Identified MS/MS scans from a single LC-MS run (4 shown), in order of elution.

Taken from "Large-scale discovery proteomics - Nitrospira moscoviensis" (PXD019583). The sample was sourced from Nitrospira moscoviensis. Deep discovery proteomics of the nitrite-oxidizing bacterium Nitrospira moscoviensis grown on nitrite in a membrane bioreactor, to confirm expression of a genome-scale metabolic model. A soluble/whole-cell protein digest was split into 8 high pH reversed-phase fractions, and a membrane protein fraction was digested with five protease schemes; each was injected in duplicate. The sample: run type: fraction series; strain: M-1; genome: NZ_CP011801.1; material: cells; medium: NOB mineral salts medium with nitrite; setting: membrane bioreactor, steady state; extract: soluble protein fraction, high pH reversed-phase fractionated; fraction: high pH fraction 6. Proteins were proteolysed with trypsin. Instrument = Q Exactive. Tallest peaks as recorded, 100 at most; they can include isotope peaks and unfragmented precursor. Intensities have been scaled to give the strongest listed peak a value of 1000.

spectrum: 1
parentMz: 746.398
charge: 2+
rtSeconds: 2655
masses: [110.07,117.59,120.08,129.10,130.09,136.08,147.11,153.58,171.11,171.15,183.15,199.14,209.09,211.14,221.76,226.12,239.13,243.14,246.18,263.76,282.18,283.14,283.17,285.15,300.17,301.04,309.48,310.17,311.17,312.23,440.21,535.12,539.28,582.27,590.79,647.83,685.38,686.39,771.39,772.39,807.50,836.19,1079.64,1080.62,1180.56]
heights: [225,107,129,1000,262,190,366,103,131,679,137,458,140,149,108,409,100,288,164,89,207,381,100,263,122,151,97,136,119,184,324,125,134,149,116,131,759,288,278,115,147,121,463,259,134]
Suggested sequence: VVLANSHGFIGSYK
Confidence: 0.90
Modified residues: none
Bond coverage: 5 of 13
Ion assignments:
129.10: y1-18
171.15: a2
199.14: b2
147.11: y1
771.39: y7
130.09: y1-17
110.07: imm(H)
136.08: imm(Y)
312.23: b3
582.27: y11-17^2+
310.17: y2
1180.56: y11
120.08: imm(F)
590.79: y11^2+
772.39: y7 13C
Likely interfering peptide: IGNKPIAIPGGVEVK/2 at m/z 746.44, with b2 171.11, y2 246.18, b3 285.15, y7 685.38, b8 807.50, y11 1079.64

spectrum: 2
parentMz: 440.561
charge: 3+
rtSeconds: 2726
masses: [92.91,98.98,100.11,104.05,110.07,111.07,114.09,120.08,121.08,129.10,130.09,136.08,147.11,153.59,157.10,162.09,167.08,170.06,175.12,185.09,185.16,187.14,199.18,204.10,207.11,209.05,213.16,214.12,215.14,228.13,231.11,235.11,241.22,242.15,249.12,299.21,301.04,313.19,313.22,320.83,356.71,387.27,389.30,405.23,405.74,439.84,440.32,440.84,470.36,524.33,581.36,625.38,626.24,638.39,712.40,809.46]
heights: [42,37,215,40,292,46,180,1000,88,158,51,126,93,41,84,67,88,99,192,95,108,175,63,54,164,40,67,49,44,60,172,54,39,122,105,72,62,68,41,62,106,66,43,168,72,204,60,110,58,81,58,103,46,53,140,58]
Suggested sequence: EFFSPSTHVIR
Confidence: 0.99
Modified residues: none
Bond coverage: 6 of 10
Ion assignments:
120.08: imm(F)
110.07: imm(H)
175.12: y1
405.23: y7^2+
207.11: int. FS-28
712.40: y6
185.16: int. VI-28
356.71: y6^2+
249.12: a2
625.38: y5
185.09: int. SP
121.08: imm(F) 13C
167.08: int. SP-18
157.10: int. SP-28
524.33: y4
405.74: y7^2+ 13C
313.19: y5^2+
213.16: int. VI
387.27: y3
809.46: y7
235.11: int. FS
111.07: imm(H) 13C

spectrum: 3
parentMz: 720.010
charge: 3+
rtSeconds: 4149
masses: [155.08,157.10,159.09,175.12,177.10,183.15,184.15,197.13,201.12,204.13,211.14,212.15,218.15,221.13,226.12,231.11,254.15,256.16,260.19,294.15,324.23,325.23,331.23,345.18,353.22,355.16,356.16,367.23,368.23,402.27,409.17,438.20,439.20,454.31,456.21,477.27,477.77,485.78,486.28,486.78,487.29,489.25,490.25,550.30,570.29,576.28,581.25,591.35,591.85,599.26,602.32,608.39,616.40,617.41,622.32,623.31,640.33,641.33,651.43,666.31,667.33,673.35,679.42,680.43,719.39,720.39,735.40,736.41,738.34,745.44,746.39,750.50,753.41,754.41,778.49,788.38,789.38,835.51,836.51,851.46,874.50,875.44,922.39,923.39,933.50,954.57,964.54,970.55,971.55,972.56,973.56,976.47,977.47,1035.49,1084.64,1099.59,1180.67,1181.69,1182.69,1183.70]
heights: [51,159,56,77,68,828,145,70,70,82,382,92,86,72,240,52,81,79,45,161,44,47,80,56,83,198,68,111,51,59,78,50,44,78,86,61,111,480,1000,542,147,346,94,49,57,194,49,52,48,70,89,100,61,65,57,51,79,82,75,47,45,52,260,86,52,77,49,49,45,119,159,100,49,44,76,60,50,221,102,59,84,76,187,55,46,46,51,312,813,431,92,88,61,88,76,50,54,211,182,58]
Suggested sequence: WSHTSPPEIFTEGISPGMGK
Confidence: 0.90
Modified residues: none
Bond coverage: 9 of 19
Ion assignments:
489.25: y5
576.28: y6
922.39: b8
746.39: y8
490.25: y5 13C
1035.49: b9
976.47: y10
204.13: y2
875.44: y9
599.26: b5
977.47: y10 13C
159.09: imm(W)
923.39: b8 13C
581.25: b5-18
Likely interfering peptide: VGVPLPQETLALAK/2 at m/z 718.43, with b2 157.10, y2 218.15, b3 256.16, y3 331.23, b4 353.22, y4 402.27, y6 616.40, y7 745.44, y9 970.55

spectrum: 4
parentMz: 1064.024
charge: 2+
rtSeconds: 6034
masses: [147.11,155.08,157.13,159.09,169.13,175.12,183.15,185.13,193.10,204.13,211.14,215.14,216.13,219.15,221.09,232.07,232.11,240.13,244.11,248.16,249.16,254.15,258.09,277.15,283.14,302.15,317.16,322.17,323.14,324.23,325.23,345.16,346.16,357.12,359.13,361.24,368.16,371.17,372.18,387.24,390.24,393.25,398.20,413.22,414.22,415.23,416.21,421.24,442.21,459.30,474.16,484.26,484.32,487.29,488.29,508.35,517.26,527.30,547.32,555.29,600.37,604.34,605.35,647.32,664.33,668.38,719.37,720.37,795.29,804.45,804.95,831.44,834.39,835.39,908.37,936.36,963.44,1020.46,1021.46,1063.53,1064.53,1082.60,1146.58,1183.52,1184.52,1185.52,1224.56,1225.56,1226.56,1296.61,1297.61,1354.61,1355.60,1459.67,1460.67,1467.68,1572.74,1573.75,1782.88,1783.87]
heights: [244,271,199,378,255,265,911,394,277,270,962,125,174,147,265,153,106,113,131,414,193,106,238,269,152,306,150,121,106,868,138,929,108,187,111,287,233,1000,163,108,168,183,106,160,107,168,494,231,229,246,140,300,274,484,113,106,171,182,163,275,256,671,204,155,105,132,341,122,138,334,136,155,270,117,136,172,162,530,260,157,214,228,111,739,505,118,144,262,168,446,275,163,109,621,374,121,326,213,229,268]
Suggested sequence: LAC[Carbamidomethyl]PILYIYGEDDGWITK
Confidence: 0.99
Modified residues: carbamidomethylation on C3
Bond coverage: 16 of 17
Ion assignments:
371.17: int. C[Carbamidomethyl]PI
345.16: b3
324.23: int. PIL
1183.52: y10
604.34: y5
1459.67: y12
1020.46: y9
1184.52: y10 13C
487.29: int. PILY
1296.61: y11
248.16: y2
185.13: b2
159.09: imm(W)
1460.67: y12 13C
719.37: y6
1572.74: y13
484.26: int. C[Carbamidomethyl]PIL
361.24: y3
1297.61: y11 13C
555.29: b5
834.39: y7
1783.87: y15 13C
1021.46: y9 13C
600.37: int. PILYI
147.11: y1
1782.88: y15
442.21: b4
1573.75: y13 13C
605.35: y5 13C
157.13: a2
527.30: a5
390.24: int. ILY
547.32: y4
372.18: int. C[Carbamidomethyl]PI 13C
963.44: y8
831.44: b7
317.16: a3
474.16: int. DDGW
325.23: int. PIL 13C
668.38: b6
720.37: y6 13C
1185.52: y10 13C2
835.39: y7 13C
488.29: int. PILY 13C
359.13: int. DGW
346.16: b3 13C
414.22: a4